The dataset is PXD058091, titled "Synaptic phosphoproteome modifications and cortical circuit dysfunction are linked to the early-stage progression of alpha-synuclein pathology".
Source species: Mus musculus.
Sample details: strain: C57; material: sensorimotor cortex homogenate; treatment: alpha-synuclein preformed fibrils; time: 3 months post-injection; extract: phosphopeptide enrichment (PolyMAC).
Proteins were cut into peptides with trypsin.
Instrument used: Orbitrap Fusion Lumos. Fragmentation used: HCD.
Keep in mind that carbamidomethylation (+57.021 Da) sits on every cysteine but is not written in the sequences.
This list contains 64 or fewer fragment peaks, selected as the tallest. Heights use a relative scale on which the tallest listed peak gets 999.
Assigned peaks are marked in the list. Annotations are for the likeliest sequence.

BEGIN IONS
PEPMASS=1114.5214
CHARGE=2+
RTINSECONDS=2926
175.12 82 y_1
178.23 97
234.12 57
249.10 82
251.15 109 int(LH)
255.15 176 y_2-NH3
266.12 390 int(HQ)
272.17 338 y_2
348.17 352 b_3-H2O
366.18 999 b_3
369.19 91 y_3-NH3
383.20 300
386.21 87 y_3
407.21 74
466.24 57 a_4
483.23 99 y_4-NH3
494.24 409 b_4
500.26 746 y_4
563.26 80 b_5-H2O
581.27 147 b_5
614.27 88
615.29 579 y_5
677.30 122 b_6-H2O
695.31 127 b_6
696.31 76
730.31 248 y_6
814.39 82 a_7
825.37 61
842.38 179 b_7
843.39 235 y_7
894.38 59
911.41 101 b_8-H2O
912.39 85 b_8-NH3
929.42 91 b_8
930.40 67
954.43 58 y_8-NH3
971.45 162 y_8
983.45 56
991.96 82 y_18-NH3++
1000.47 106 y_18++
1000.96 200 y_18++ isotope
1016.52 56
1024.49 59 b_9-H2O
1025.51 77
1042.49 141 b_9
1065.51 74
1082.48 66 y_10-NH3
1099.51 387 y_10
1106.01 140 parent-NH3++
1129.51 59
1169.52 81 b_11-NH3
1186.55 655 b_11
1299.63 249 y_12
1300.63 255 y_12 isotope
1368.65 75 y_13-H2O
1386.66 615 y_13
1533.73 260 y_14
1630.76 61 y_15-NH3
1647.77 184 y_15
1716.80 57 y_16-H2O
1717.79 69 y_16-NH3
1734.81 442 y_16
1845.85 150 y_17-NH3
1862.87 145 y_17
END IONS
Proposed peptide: N[Deamidated]LHQSNFSLSGAQIDDNNPR [secure, 98%]
Mods: deamidation on N1 | Molecular formula: C92H142N30O35 | Precursor mass error: +1.3 ppm | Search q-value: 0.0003 | Precursor neutral mass: 2227.028 Da | Residues the ladder does not order: N1-L2